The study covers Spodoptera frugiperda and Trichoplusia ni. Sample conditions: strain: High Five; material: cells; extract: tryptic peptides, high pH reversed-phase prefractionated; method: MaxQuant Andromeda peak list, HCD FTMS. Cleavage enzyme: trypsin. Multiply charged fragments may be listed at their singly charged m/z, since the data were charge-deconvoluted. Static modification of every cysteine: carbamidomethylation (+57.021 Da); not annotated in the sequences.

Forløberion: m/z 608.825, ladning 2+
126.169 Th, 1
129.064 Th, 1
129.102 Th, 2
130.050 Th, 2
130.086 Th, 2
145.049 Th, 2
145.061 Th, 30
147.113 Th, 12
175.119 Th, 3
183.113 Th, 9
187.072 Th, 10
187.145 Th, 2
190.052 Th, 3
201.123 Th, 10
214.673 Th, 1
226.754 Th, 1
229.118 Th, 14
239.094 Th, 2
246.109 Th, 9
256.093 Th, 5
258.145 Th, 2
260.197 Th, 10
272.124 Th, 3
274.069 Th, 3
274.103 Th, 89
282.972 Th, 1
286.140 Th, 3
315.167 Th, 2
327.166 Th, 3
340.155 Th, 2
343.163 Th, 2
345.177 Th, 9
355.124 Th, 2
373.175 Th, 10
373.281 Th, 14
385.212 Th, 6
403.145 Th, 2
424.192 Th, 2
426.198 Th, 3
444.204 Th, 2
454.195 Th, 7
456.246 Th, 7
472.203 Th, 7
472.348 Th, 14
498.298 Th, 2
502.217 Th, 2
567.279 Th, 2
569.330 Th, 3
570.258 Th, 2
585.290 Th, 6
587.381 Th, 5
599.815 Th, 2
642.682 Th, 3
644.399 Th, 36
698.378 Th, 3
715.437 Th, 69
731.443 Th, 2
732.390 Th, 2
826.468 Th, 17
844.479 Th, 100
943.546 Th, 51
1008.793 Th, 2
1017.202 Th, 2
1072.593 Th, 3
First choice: SGEVEAGDVLLK
P(correct): 99%
Chemical formula: C52H89N13O20
Calculated monoisotopic mass: 1215.6347 Da
Share of listed intensity explained: 84%
Backbone bonds with an ion: 10 of 11
Fragment assignments: 129.102 [y1-H2O+], 130.086 [y1-NH3+], 145.061 [b2+], 147.113 [y1+], 187.072 [int. GE], 201.123 [int. EV-CO], 229.118 [int. EV], 246.109 [a3+], 256.093 [b3-H2O+], 260.197 [y2+], 272.124 [int. GDV], 274.103 [b3+], 286.140 [int. GEV], 343.163 [int. AGDV], 345.177 [a4+], 373.175 [b4+], 373.281 [y3+], 385.212 [int. GDVL], 472.348 [y4+], 502.217 [b5+], 587.381 [y5+], 599.815 [parent-H2O++], 644.399 [y6+], 715.437 [y7+], 826.468 [y8-H2O+], 844.479 [y8+], 943.546 [y9+], 1072.593 [y10+]